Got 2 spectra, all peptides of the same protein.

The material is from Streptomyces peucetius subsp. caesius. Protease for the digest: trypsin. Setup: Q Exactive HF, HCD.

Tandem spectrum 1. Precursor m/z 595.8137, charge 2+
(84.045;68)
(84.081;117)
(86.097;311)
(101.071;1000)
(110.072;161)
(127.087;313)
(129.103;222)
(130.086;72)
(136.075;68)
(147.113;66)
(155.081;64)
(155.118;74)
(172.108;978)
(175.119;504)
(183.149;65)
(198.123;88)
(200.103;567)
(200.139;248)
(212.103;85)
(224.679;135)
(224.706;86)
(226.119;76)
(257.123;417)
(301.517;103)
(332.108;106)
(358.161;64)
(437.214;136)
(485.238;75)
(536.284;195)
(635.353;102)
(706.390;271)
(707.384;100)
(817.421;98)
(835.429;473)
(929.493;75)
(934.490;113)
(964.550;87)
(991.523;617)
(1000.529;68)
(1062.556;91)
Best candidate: [+57.0215]-AAGVEAVVFDR (85%)
Peak identities: 175.119: y1, 437.214: y3, 536.284: y4, 635.353: y5, 706.390: y6, 835.429: y7, 934.490: y8, 991.523: y9, 1062.556: y10, 200.103: b2, 257.123: b3, 485.238: b5, 817.421: y7-H2O, 101.071: a1, 172.108: a2, 84.045: Imm-E-H2O

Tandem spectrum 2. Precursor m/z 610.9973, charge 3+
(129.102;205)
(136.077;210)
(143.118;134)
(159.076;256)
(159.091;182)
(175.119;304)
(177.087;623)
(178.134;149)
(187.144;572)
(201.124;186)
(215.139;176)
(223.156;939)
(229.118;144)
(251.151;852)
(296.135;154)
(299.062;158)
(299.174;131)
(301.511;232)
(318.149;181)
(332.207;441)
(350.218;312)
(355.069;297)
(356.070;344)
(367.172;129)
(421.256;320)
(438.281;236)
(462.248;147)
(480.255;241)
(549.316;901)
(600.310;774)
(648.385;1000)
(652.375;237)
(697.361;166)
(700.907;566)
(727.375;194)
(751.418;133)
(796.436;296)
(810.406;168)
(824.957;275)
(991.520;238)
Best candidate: HIVAQVIDDIAGHTLASA (99%)
Peak identities: 177.087: y2, 727.375: y8, 251.151: b2, 350.218: b3, 421.256: b4, 549.316: b5, 648.385: b6, 991.520: b9, 159.076: y2-H2O, 332.207: b3-H2O, 223.156: a2, 187.144: TL-CO internal, 201.124: ID-CO internal, 215.139: TL internal, 229.118: ID internal, 296.135: GHT internal, 299.174: VAQ internal, 367.172: AGHT internal

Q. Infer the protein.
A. Large ribosomal subunit protein uL18 (rplR, A0ABY6IA56).

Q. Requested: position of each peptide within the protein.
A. HIVAQVIDDIAGHTLASA (46-63), AAGVEAVVFDR (94-104).

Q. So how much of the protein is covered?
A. Out of 127 residues, 29; that is 23%.